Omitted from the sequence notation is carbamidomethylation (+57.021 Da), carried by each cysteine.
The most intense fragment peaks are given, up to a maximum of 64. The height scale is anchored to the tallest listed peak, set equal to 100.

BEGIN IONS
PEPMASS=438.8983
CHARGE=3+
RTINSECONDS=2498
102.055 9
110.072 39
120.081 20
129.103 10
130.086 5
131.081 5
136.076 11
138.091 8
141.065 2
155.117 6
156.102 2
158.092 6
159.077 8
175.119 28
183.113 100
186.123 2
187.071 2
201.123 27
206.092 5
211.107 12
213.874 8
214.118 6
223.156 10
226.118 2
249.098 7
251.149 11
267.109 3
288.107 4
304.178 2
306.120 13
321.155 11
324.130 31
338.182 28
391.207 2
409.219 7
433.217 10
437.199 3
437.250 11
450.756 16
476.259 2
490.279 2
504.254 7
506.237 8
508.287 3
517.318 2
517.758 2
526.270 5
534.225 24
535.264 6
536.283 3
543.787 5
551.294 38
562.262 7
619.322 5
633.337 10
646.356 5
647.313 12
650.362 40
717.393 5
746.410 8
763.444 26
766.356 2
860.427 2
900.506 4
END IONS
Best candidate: EVGEHLVNVYR
Match confidence: 99%
Other candidates: none in contention
Mods: none
Monoisotopic mass: 1313.6728 Da
Mass error: +0.2 ppm
Bond coverage: 8 of 10
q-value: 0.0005
From protein: Uncharacterized protein (DPMN_118122, A0A9D4JN80)
Protein's organism: Dreissena polymorpha
Residues whose order the peaks leave open: E1-V2, G3-E4
Peak identities:
  102.055 a1
  110.072 Imm-H
  136.076 Imm-Y
  158.092 y1-NH3
  159.077 internal GE-CO
  175.119 y1
  186.123 internal VN-CO
  187.071 internal GE
  201.123 a2
  211.107 b2-H2O
  214.118 internal VN
  223.156 internal HL-CO
  249.098 internal EH-H2O
  251.149 internal HL
  267.109 internal EH
  306.120 internal GEH-H2O
  321.155 y2-NH3
  324.130 internal GEH
  338.182 y2
  437.250 y3
  450.756 y7^2+
  534.225 b5-H2O
  543.787 y9^2+
  551.294 y4
  633.337 y5-NH3
  647.313 b6-H2O
  650.362 y5
  763.444 y6
  860.427 b8-H2O
  900.506 y7

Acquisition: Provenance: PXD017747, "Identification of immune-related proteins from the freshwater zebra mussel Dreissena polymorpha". The sample was sourced from Dreissena polymorpha. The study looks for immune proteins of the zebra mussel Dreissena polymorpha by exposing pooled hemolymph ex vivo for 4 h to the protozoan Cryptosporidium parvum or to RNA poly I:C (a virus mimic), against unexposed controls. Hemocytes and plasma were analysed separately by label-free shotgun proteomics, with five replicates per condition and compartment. The enzyme used for digestion was trypsin. Measured on Q Exactive HF.